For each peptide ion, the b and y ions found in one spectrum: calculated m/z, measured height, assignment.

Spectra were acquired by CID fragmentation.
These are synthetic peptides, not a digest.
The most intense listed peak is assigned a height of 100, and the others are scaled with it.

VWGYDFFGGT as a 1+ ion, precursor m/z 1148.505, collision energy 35
381.177[2.0] [y4]; 506.240[3.0] [b4]; 528.245[11.0] [y5]; 621.267[11.0] [b5]; 643.272[5.0] [y6]; 768.335[32.0] [b6]; 806.336[7.0] [y7]; 863.357[28.0] [y8]
915.404[100.0] [b7]; 972.425[44.0] [b8]; 1029.447[98.0] [b9]; 1049.436[9.0] [y9]

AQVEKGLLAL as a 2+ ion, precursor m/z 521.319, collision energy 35
200.103[27.0] [b2]; 203.139[24.0] [y2]; 299.171[13.0] [b3]; 316.223[6.0] [y3]; 420.253[14.0] [b8^2+]; 421.771[3.0] [y8^2+]; 428.214[9.0] [b4]; 429.307[3.0] [y4]
455.771[100.0] [b9^2+]; 485.800[7.0] [y9^2+]; 486.329[9.0] [y5]; 556.309[5.0] [b5]; 613.330[2.0] [b6]; 614.424[7.0] [y6]; 726.414[18.0] [b7]; 743.466[36.0] [y7]
839.499[68.0] [b8]; 842.535[73.0] [y8]; 910.536[32.0] [b9]

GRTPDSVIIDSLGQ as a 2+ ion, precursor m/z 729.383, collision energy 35
315.178[3.9] [b3]; 317.182[10.5] [y3]; 357.182[2.6] [b7^2+]; 404.214[9.2] [y4]; 412.230[1.3] [b4]; 413.725[2.6] [b8^2+]; 470.267[7.9] [b9^2+]; 519.241[31.6] [y5]
527.257[19.7] [b5]; 571.296[15.8] [b11^2+]; 614.289[18.4] [b6]; 627.838[22.4] [b12^2+]; 632.325[54.0] [y6]; 656.349[61.9] [b13^2+]; 700.873[10.5] [y13^2+]; 713.358[55.3] [b7]
745.409[22.4] [y7]; 826.442[59.2] [b8]; 844.477[3.9] [y8]; 931.509[3.9] [y9]; 939.526[73.7] [b9]; 1054.553[31.6] [b10]; 1141.585[100.0] [b11]; 1143.589[18.4] [y11]
1244.637[2.6] [y12]; 1254.669[47.4] [b12]; 1311.690[29.0] [b13]

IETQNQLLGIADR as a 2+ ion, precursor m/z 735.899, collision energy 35
243.134[5.0] [b2]; 290.146[9.0] [y2]; 344.182[4.0] [b3]; 361.183[65.0] [y3]; 472.240[4.0] [b4]; 474.267[13.0] [y4]; 500.283[1.0] [y9^2+]; 531.289[100.0] [y5]
564.312[4.0] [y10^2+]; 586.283[6.0] [b5]; 614.836[84.0] [y11^2+]; 644.373[42.0] [y6]; 679.357[6.0] [y12^2+]; 714.342[12.0] [b6]; 757.457[28.0] [y7]; 827.426[13.0] [b7]
885.515[15.0] [y8]; 940.510[29.0] [b8]; 997.531[9.0] [b9]; 999.558[26.0] [y9]; 1110.615[40.0] [b10]; 1127.617[7.0] [y10]; 1181.652[6.0] [b11]; 1228.664[14.0] [y11]
1296.679[4.0] [b12]

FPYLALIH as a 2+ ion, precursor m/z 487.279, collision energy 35
156.077[9.0] [y1]; 245.128[12.0] [b2]; 269.161[4.0] [y2]; 365.218[9.0] [y6^2+]; 382.245[5.0] [y3]; 408.192[8.0] [b3]; 413.745[100.0] [y7^2+]; 453.282[28.0] [y4]
521.276[6.0] [b4]; 566.366[19.0] [y5]; 592.313[3.0] [b5]; 705.397[6.0] [b6]; 729.429[46.0] [y6]; 818.481[10.0] [b7]; 826.482[7.0] [y7]

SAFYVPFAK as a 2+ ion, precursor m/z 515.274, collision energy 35
159.076[4.0] [b2]; 306.145[13.0] [b3]; 436.239[100.0] [y7^2+]; 462.271[19.0] [y4]; 469.208[9.0] [b4]; 471.758[1.0] [y8^2+]; 561.340[21.0] [y5]; 568.277[11.0] [b5]
724.403[35.0] [y6]; 871.471[30.0] [y7]; 883.435[1.0] [b8]

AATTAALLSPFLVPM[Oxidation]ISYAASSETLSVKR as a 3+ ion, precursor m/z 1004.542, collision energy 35
487.251[1.0] [b6]; 600.335[4.0] [b7]; 713.419[6.0] [b8]; 800.451[8.0] [b9]; 878.451[6.0] [y16^2+]; 927.985[3.0] [y17^2+]; 984.527[2.0] [y18^2+]; 1058.061[2.0] [y19^2+]
1106.588[100.0] [y20^2+]; 1150.104[91.0] [y21^2+]; 1206.646[33.0] [y22^2+]; 1256.725[1.0] [b13]; 1263.188[10.0] [y23^2+]; 1298.706[6.0] [y24^2+]

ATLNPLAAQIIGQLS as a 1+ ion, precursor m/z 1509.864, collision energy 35
681.393[2.0] [b7]; 752.430[3.0] [b8]; 758.441[4.0] [y7]; 829.478[3.0] [y8]; 880.489[8.0] [b9]; 900.515[2.0] [y9]; 993.573[26.0] [b10]; 1106.657[30.0] [b11]
1110.652[11.0] [y11]; 1163.678[9.0] [b12]; 1224.695[1.0] [y12]; 1291.737[42.0] [b13]; 1337.779[1.0] [y13]; 1404.821[100.0] [b14]

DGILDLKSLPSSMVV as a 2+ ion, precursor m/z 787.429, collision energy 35
286.140[1.0] [b3]; 399.224[2.0] [b4]; 514.251[2.0] [b5]; 613.835[5.0] [b12^2+]; 619.312[57.0] [y6]; 627.335[8.0] [b6]; 644.863[1.0] [y12^2+]; 679.355[33.0] [b13^2+]
701.405[2.0] [y13^2+]; 728.889[100.0] [b14^2+]; 729.915[20.0] [y14^2+]; 732.396[5.0] [y7]; 755.430[8.0] [b7]; 819.428[2.0] [y8]; 842.462[3.0] [b8]; 947.523[4.0] [y9]
955.546[58.0] [b9]; 1060.607[2.0] [y10]; 1139.631[1.0] [b11]; 1175.634[2.0] [y11]; 1226.663[3.0] [b12]; 1288.718[2.0] [y12]; 1357.703[7.0] [b13]

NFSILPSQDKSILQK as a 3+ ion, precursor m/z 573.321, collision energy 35
262.119[11.0] [b2]; 349.151[2.0] [b3]; 628.864[18.0] [y11^2+]; 685.406[15.0] [y12^2+]; 728.922[100.0] [y13^2+]

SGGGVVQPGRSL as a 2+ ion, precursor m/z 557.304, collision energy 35
219.134[2.0] [y2]; 259.104[3.0] [b4]; 358.172[24.0] [b5]; 375.235[1.0] [y3]; 432.257[2.0] [y4]; 448.241[4.0] [b10^2+]; 457.241[29.0] [b6]; 485.277[3.0] [y10^2+]
491.757[11.0] [b11^2+]; 513.788[1.0] [y11^2+]; 529.309[100.0] [y5]; 585.299[34.0] [b7]; 657.368[50.0] [y6]; 739.373[1.0] [b9]; 756.436[51.0] [y7]; 855.505[2.0] [y8]
895.474[6.0] [b10]

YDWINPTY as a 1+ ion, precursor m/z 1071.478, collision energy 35
380.182[19.0] [y3]; 465.177[21.0] [b3]; 494.225[41.0] [y4]; 578.261[14.0] [b4]; 607.309[5.0] [y5]; 692.304[100.0] [b5]; 789.357[10.0] [b6]; 793.388[8.0] [y6]
890.404[25.0] [b7]; 908.415[2.0] [y7]

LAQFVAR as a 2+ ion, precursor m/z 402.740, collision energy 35
175.119[13.0] [y1]; 185.128[41.0] [b2]; 246.156[26.0] [y2]; 310.679[87.0] [y5^2+]; 313.187[32.0] [b3]; 345.224[25.0] [y3]; 346.198[8.0] [y6^2+]; 460.255[11.0] [b4]
492.293[84.0] [y4]; 559.324[10.0] [b5]; 620.352[100.0] [y5]; 630.361[7.0] [b6]; 691.389[16.0] [y6]

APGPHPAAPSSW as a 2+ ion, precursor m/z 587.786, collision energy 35
205.097[13.0] [y1]; 292.129[17.0] [y2]; 314.664[3.0] [b7^2+]; 379.161[2.0] [y3]; 398.709[5.0] [b9^2+]; 426.704[3.0] [y8^2+]; 442.225[3.0] [b10^2+]; 460.230[21.0] [b5]
475.230[4.0] [y9^2+]; 476.214[72.0] [y4]; 485.741[19.0] [b11^2+]; 503.741[3.0] [y10^2+]; 547.251[18.0] [y5]; 552.267[15.0] [y11^2+]; 557.283[11.0] [b6]; 628.320[25.0] [b7]
699.357[100.0] [b8]; 715.341[51.0] [y7]; 796.410[6.0] [b9]; 852.400[2.0] [y8]; 883.442[27.0] [b10]; 949.453[2.0] [y9]; 970.474[45.0] [b11]; 1006.474[3.0] [y10]